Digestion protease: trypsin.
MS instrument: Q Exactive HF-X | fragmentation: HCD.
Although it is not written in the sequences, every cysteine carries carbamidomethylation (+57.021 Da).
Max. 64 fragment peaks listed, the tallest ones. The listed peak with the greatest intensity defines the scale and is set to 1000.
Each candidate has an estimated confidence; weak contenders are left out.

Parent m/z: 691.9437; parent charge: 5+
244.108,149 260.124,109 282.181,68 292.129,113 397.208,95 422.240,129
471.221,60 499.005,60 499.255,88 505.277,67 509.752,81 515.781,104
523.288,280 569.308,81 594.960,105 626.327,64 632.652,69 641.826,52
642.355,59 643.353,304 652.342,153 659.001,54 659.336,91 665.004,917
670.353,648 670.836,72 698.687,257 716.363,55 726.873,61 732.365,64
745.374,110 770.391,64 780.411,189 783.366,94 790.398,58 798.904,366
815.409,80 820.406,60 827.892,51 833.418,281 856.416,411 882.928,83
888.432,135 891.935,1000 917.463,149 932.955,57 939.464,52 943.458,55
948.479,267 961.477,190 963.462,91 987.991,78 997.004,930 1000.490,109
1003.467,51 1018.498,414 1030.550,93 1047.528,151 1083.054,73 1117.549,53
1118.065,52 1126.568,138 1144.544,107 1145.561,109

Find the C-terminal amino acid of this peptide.
The residue is lysine (K).

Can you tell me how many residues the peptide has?
It has 33 residues.

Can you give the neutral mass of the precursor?
Result 3454.682 Da; calc: (m/z − 1.00728) × 5.

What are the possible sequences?
* TPPAGVFYQGWSATPIAN[Deamidated]GSLGHDIHHPRGDAK: 0.98

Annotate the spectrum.
- y17^2, 891.935
- y19^2, 997.004
- y19^3, 665.004
- b7, 670.353
- b10, 1018.498
- y16^2, 856.416
- y15^2, 798.904
- y6, 643.353
- b8, 833.418
- b6, 523.288
- y18^2, 948.479
- y20^3, 698.687
- b9, 961.477
- y7, 780.411
- b7-18, 652.342
- y20^2, 1047.528
- y8, 917.463
- int. GW, 244.108
- y22^2, 1126.568
- int. PPAGV, 422.240
- int. YQ, 292.129
- int. SAT, 260.124
- b10-18, 1000.490
- y17^3, 594.960
- y9^2, 515.781
- int. PIAN[Deamidated], 397.208
- y9, 1030.550
- y17-18^2, 882.928
- int. PPAGVF, 569.308
- b8-18, 815.409
- y19-18^2, 987.991
- y21^2, 1083.054
- y18^3, 632.652
- int. PIA, 282.181
- b6-18, 505.277
- y14^2, 770.391
- y6-17, 626.327
- y13^2, 726.873
- b9-18, 943.458
- y22-18^2, 1117.549
- y11^2, 641.826
- y18-18^2, 939.464

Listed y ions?
y6, y7, y8, y9, y11, y13, y14, y15, y16, y17, y18, y19, y20, y21 and y22.